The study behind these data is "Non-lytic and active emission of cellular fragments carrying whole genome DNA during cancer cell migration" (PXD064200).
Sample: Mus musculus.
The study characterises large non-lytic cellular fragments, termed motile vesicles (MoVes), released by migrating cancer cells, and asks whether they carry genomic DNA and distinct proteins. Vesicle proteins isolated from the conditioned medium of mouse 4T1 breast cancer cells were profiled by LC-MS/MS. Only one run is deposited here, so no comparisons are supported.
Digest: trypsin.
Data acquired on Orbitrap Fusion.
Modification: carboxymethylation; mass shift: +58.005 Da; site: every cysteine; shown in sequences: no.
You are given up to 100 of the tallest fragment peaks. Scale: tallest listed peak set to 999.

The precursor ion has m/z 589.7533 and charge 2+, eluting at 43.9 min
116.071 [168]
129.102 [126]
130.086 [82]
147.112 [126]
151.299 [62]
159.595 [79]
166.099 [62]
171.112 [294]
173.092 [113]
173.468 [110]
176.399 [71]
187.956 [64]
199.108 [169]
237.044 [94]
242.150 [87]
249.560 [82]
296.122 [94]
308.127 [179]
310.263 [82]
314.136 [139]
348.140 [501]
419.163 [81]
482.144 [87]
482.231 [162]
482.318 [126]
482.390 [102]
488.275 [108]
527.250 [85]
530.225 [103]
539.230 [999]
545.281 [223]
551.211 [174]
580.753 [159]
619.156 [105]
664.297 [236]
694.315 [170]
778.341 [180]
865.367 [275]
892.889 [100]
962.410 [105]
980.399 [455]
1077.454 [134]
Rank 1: TPDSNLDQCK - very strong, 99%
Mods: only the fixed ones
Formula: C46H75N13O21S
Calculated monoisotopic mass: 1177.4921 Da
Precursor mass error: -0.1 ppm
Matched intensity: 59%
Cleavages seen: 8 of 9
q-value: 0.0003
Species: Mus musculus
Peak labels:
  129.10 y1-H2O
  130.09 y1-NH3
  147.11 y1
  171.11 a2
  199.11 b2
  296.12 b3-H2O
  308.13 y2
  314.14 b3
  419.16 y3-NH3
  527.25 int. PDSNL
  530.23 y9-H2O++
  539.23 y9++
  551.21 y4
  580.75 prec-H2O++
  664.30 y5
  778.34 y6
  865.37 y7
  980.40 y8
  1077.45 y9